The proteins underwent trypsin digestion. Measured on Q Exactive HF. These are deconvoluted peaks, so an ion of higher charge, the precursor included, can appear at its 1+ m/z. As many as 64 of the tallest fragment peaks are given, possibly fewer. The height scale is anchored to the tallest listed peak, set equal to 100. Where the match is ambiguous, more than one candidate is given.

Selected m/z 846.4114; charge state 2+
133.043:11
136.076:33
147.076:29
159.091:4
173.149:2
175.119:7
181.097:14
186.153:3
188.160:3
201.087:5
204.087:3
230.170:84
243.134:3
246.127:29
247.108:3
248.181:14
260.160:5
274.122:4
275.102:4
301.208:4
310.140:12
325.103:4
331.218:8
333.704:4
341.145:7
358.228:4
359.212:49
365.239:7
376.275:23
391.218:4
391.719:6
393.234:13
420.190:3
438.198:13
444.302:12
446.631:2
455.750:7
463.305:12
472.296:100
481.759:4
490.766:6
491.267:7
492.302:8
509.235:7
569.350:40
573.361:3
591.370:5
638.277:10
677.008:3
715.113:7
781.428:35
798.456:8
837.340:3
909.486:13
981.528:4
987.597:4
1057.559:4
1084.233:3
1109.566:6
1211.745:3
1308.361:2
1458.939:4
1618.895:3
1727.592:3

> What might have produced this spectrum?
1. [TMT6plex]-ELPPDQAEYC[Carbamidomethyl]IQ | almost certain

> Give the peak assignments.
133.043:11 immonium C(cam)
136.076:33 immonium Y
147.076:29 y1
159.091:4 ?
173.149:2 ?
175.119:7 ?
181.097:14 ?
186.153:3 ?
188.160:3 ?
201.087:5 AE internal
204.087:3 ?
230.170:84 cleaved tag
243.134:3 y2-NH3
246.127:29 C[Carbamidomethyl]I-CO internal
247.108:3 ?
248.181:14 ?
260.160:5 y2
274.122:4 C[Carbamidomethyl]I internal
275.102:4 ?
301.208:4 ?
310.140:12 PPD internal
325.103:4 ?
331.218:8 a1
333.704:4 ?
341.145:7 PDQ internal
358.228:4 ?
359.212:49 b1
365.239:7 ?
376.275:23 ?
391.218:4 ?
391.719:6 ?
393.234:13 ?
420.190:3 y3
438.198:13 PPDQ internal
444.302:12 a2
446.631:2 ?
455.750:7 ?
463.305:12 ?
472.296:100 b2
481.759:4 ?
490.766:6 ?
491.267:7 ?
492.302:8 ?
509.235:7 PPDQA internal
569.350:40 b3
573.361:3 ?
591.370:5 ?
638.277:10 PPDQAE internal
677.008:3 ?
715.113:7 ?
781.428:35 b5
798.456:8 ?
837.340:3 ?
909.486:13 b6
981.528:4 ?
987.597:4 ?
1057.559:4 ?
1084.233:3 ?
1109.566:6 b8
1211.745:3 ?
1308.361:2 ?
1458.939:4 ?
1618.895:3 ?
1727.592:3 ?

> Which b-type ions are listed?
b1, b2, b3, b5, b6 and b8.